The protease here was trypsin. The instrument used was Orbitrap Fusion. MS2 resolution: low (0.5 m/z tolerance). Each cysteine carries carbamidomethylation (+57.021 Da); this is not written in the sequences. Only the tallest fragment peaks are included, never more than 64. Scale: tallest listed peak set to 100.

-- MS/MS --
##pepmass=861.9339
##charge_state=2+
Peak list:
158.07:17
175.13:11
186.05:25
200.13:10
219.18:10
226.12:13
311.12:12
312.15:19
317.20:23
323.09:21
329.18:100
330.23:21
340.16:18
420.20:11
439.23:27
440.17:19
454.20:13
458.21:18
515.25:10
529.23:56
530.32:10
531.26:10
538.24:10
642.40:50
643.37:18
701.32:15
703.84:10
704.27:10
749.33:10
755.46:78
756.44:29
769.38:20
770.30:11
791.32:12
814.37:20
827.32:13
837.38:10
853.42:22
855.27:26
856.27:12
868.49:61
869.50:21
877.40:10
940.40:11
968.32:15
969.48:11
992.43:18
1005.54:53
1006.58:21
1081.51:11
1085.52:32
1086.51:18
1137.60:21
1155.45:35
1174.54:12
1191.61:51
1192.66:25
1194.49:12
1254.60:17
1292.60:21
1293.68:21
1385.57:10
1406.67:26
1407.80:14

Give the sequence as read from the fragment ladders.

Precursor (2+) at m/z 861.9339: neutral mass 1721.853 Da.

Beginning at water plus a proton (19.018), read the y ions from the C-terminus:
y1 175.13: +156.11 = R
y3 329.18: +154.05 = a gap that could be G + P
y4 458.21: +129.03 = E
y5 529.23: +71.02 = A
y6 642.40: +113.17 = L/I
y7 755.46: +113.06 = L/I
y8 868.49: +113.03 = L/I
y9 1005.54: +137.05 = H
y? 1191.61: +186.07 = a gap that could be W, or A + D, or E + G, or S + V
y? 1292.60: +100.99 = T
y? 1406.67: +114.07 = N
Subtract the last y ion from the whole peptide (MH+): 316.19 = a gap that could be C(+57.02) + R

Start at 1.007 (a proton) and follow the b series from the N-terminus:
b2 186.05: +185.04 = a gap that could be A + N, or G + K/Q
b3 317.20: +131.15 = M
b? 855.27: +538.07 = an unresolved gap
b? 968.32: +113.05 = L/I
b? 1081.51: +113.19 = L/I
b? 1194.49: +112.98 = L/I

From these steps alone: <185.04>MNT<186.07>HLLLAE<154.05>R. Read L as L or I.

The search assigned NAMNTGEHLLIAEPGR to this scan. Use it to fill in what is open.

185.04: NA, 185.080 by calculation
186.07: GE, 186.064 by calculation
154.05: PG, 154.074 by calculation
Total: 1721.852 Da calculated, 1721.853 Da from the precursor.

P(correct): 99%
Explained peaks:
- a2 or y1-NH3, 158.07
- y1, 175.13
- b2, 186.05
- y3-H2O, 311.12
- y3-NH3, 312.15
- b3, 317.20
- y3, 329.18
- y4, 458.21
- b5-NH3, 515.25
- y5, 529.23
- y5 isotope, 530.32
- y6, 642.40
- y6 isotope, 643.37
- b7-NH3, 701.32
- y13++, 703.84
- y7, 755.46
- y7 isotope, 756.44
- y14++, 769.38
- a8, 827.32
- b8-H2O, 837.38
- b8, 855.27
- b8 isotope, 856.27
- y8, 868.49
- y8 isotope, 869.50
- a9, 940.40
- b9, 968.32
- b9 isotope, 969.48
- y9, 1005.54
- y9 isotope, 1006.58
- b10, 1081.51
- y11, 1191.61
- y11 isotope, 1192.66
- b11, 1194.49
- y12, 1292.60
- y12 isotope, 1293.68
- y13, 1406.67
- y13 isotope, 1407.80